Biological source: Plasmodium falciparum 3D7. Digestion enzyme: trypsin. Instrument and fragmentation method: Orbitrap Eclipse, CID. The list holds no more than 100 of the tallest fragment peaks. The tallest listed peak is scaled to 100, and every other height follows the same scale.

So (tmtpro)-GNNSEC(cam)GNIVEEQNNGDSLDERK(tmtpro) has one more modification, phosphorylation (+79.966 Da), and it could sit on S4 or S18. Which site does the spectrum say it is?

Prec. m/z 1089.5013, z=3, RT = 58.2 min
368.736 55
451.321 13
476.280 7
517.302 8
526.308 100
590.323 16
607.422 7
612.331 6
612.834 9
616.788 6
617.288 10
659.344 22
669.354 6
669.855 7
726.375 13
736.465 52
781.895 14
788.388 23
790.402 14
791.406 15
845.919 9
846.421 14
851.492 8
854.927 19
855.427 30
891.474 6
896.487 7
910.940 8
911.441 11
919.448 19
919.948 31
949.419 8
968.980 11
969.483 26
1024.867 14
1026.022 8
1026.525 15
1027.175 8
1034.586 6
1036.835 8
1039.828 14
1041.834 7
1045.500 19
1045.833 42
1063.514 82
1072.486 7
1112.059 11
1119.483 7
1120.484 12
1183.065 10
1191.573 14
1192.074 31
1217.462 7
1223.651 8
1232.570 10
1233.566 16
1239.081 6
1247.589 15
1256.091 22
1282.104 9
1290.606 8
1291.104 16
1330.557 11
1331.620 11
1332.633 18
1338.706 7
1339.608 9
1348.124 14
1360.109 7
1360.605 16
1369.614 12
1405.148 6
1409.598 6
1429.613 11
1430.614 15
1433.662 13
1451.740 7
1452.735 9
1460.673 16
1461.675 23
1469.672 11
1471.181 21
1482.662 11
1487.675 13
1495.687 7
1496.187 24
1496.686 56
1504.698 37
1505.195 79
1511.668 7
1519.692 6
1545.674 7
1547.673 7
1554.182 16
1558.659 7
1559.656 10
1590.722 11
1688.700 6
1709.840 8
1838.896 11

S4 accounts for y6²⁺ at 526.308, y12²⁺ at 854.927 and y13²⁺ at 919.448, which S18 cannot do. Modified at S4: (tmtpro)-GNNS(ph)EC(cam)GNIVEEQNNGDSLDERK(tmtpro).

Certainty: 99%
Ion assignments: 368.736 is y3²⁺ | 451.321 is y1 | 476.280 is b2 | 517.302 is y6-H2O²⁺ | 526.308 is y6²⁺ | 590.323 is b3 | 607.422 is y2 | 612.331 is y8²⁺ | 612.834 is y8²⁺ iso1 | 659.344 is b4-H3PO4 | 669.354 is y9²⁺ | 669.855 is y9²⁺ iso1 | 726.375 is y10²⁺ | 736.465 is y3 | 781.895 is y11-NH3²⁺ | 788.388 is b5-H3PO4 | 790.402 is y11²⁺ | 845.919 is y12-H2O²⁺ | 846.421 is y12-NH3²⁺ | 851.492 is y4 | 854.927 is y12²⁺ | 855.427 is y12²⁺ iso1 | 910.940 is y13-NH3²⁺ | 911.441 is y13-NH3²⁺ iso1 | 919.448 is y13²⁺ | 919.948 is y13²⁺ iso1 | 968.980 is y14²⁺ | 1034.586 is y6-NH3 | 1119.483 is b8-H3PO4 | 1217.462 is b8 | 1223.651 is y8 | 1232.570 is b9-H3PO4 | 1429.613 is b10 | 1430.614 is b10 iso1 | 1451.740 is y10 | 1452.735 is y10 iso1 | 1460.673 is b11-H3PO4 | 1461.675 is b11-H3PO4 iso1 | 1558.659 is b11 | 1559.656 is b11 iso1